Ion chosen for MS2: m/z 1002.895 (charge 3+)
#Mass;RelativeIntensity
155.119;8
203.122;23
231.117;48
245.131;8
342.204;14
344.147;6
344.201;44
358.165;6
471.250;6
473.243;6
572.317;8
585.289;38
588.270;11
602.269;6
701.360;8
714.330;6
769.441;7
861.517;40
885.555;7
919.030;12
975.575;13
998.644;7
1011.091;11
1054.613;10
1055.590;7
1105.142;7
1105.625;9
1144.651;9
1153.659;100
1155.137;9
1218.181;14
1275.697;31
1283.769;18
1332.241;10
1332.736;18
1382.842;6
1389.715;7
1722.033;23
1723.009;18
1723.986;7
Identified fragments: 885.555 y8; 998.644 y9; 1283.769 y12; 1382.842 y13; 1722.033 y16; 861.517 y16++; 919.030 y17++; 975.575 y18++; 1011.091 y19++; 1054.613 y20++; 1105.142 y21++; 1153.659 y22++; 1218.181 y23++; 1275.697 y24++; 1332.241 y25++; 231.117 b2; 344.201 b3; 572.317 b5; 701.360 b6; 1144.651 y22-H2O++; 203.122 a2; 342.204 LLD internal; 358.165 LDE internal; 471.250 LLDE internal; 473.243 MLLD internal; 585.289 PTSALD internal; 1332.736 y25++ isotope
Assignment: VMLLDEPTSALDPELVGEVLAVIRDLAK (confidence 99%)
Modified residues: none; Formula: C134H228N32O43S; Monoisotopic mass: 3005.6359 Da; Bond coverage: 15 of 27; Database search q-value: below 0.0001; Protein's organism: Nitratidesulfovibrio vulgaris; Neutral mass: 3005.663 Da

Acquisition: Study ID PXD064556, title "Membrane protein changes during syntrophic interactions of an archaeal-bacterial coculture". The study's record names Nitratidesulfovibrio vulgaris str. Hildenborough and Methanococcus maripaludis S2. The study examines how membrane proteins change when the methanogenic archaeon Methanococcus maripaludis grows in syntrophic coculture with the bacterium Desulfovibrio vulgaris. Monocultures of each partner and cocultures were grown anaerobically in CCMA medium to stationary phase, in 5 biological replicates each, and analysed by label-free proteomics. Sample details: material: whole cells; medium: CCMA medium, anaerobic, 37 °C; time: stationary phase. Digestion of the proteins employed trypsin. The measurements used Orbitrap Exploris 480 as the mass spectrometer and HCD for fragmentation.